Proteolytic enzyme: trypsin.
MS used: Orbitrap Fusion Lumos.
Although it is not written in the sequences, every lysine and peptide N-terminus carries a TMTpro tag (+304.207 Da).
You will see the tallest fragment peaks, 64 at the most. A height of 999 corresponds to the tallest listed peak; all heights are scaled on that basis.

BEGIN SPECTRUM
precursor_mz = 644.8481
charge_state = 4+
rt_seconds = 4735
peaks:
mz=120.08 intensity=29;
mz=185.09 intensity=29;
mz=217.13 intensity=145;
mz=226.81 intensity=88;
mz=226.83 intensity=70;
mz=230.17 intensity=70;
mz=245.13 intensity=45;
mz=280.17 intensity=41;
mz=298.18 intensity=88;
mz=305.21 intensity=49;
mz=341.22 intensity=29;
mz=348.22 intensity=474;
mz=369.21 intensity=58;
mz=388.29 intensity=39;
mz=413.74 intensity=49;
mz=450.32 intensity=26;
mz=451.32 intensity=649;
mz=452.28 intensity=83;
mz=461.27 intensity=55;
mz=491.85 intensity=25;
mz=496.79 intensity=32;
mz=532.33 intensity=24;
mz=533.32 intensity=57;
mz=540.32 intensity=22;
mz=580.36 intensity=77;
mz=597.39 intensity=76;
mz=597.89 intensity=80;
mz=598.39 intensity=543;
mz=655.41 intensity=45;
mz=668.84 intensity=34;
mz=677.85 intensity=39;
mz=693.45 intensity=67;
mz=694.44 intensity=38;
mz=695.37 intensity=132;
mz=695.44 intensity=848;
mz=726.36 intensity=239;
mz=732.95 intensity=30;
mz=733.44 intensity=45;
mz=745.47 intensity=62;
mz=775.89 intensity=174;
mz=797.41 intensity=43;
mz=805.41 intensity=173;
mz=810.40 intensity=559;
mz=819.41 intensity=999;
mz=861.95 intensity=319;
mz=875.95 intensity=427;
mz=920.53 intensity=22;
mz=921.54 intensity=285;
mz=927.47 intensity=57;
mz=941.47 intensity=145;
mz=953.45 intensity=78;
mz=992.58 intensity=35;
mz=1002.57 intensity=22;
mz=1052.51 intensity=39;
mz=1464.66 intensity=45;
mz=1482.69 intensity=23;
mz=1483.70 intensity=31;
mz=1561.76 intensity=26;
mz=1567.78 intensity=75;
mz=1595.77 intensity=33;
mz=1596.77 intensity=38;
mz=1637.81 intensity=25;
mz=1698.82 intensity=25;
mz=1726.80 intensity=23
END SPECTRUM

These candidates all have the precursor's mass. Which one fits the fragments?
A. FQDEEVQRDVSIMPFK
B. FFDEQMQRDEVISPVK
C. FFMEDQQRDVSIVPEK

A, that is, FQDEEVQRDVSIMPFK.

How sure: confident
Fragment assignments: F immonium = 120.08, internal-PF-28 = 217.13, internal-PF = 245.13, intact tag = 305.21, y3(2+) = 348.22, y4(2+) = 413.74, y1 = 451.32, b1 = 452.28, y2 = 598.39, b8(2+) = 668.84, b3 = 695.37, y3 = 695.44, b9(2+) = 726.36, b10(2+) = 775.89, b11-18(2+) = 810.40, b11(2+) = 819.41, b12(2+) = 875.95, b13(2+) = 941.47, b5 = 953.45, b6 = 1052.51, b11 = 1637.81